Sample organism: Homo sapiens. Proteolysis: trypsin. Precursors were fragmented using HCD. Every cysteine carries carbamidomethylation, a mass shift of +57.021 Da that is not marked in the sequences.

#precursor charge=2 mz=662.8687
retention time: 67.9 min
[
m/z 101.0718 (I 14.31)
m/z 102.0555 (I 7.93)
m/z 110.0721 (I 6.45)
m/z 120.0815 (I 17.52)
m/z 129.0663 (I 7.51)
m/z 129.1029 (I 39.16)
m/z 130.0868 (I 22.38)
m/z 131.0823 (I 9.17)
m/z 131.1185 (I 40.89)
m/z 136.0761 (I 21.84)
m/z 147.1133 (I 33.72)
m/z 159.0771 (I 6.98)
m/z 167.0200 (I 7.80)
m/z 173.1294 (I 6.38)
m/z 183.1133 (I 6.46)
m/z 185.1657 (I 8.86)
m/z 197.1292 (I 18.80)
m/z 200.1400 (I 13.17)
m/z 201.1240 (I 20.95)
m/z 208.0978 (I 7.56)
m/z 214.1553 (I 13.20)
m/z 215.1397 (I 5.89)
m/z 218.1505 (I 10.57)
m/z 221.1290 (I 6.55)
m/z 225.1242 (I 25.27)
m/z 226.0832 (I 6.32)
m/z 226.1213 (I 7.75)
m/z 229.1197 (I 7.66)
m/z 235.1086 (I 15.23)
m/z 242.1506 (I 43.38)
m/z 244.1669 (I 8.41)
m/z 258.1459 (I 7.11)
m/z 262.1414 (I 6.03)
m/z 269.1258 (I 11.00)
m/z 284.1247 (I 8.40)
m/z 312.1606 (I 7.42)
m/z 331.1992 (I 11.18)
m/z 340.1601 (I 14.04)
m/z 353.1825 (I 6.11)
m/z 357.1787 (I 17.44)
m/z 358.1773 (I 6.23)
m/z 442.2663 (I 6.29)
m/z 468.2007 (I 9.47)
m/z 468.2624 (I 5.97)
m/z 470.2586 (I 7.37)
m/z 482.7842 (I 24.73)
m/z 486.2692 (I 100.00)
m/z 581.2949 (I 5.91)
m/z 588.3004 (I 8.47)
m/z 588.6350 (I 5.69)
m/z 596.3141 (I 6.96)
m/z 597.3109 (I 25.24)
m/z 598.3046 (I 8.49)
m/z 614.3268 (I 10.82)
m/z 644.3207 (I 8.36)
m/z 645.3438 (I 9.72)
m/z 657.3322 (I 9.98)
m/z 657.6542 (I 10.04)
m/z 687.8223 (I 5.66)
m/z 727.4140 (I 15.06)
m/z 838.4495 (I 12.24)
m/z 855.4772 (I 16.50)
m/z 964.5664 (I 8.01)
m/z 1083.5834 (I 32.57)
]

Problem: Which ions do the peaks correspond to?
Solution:
- y1, 147.11
- y2, 218.15
- y5, 486.27
- y6, 614.33
- y7, 727.41
- y8, 855.48
- y10, 1083.58
- b2, 242.15
- b3, 357.18
- b4, 470.26
- y1-18, 129.10
- y1-17, 130.09
- y2-18, 200.14
- y2-17, 201.12
- y8-17, 838.45
- b2-17, 225.12
- b5-17, 581.29
- a2, 214.16
- a4, 442.27
- int QP, 226.12
- int N(+0.98)L, 229.12
- int PGN, 269.13
- int PGNA, 340.16
- immonium Q, 101.07

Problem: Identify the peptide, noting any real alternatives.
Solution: LQN(+0.98)LQLQPGNAK [secure]

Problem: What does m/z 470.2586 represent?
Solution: The m/z 470.2586 peak is b4, meaning the first 4 residues (LQNL), charge 1+.